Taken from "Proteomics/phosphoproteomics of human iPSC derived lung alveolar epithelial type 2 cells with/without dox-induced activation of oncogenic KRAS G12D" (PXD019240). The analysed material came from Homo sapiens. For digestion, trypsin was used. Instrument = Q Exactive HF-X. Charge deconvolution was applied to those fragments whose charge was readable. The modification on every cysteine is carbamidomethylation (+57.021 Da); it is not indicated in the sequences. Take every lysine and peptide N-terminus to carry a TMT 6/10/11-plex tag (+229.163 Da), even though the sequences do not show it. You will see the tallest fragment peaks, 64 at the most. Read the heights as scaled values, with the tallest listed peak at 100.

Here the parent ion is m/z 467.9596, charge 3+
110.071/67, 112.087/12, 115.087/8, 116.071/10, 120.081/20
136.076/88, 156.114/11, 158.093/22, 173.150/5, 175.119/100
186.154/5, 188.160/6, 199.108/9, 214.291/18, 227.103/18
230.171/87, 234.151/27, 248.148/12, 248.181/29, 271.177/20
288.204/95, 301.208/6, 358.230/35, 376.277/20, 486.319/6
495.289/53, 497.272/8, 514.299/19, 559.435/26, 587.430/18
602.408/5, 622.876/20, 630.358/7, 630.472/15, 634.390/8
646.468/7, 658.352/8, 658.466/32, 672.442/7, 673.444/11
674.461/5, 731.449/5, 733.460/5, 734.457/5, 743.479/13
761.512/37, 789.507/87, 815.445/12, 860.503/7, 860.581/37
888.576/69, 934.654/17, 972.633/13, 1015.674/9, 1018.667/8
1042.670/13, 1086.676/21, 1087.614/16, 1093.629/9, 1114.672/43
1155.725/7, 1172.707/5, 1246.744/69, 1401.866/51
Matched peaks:
- 175.119: y1 +R
- 288.204: y2 +L
- 514.299: y4 +PE
- 815.445: y7 +AMV
- 587.430: b1 +K
- 658.466: b2 +A
- 789.507: b3 +M
- 888.576: b4 +V
- 1114.672: b6 +PE
- 158.093: y1-NH3
- 271.177: y2-NH3
- 497.272: y4-NH3
- 559.435: a1
- 630.472: a2
- 761.512: a3
- 860.581: a4
- 1086.676: a6
- 1401.866: precursor
- 112.087: imm R-NH3
- 230.171: cleaved tag
Possible sequences:
- KAMVPELR: near certain, 99%
Modified residues: only the fixed ones | Molecular formula: C57[13C]8H114N14[15N]2O15S | Monoisotopic mass: 1400.8579 Da | Matched intensity: 53% | Backbone bonds with an ion: 6 of 7 | Protein's organism: Homo sapiens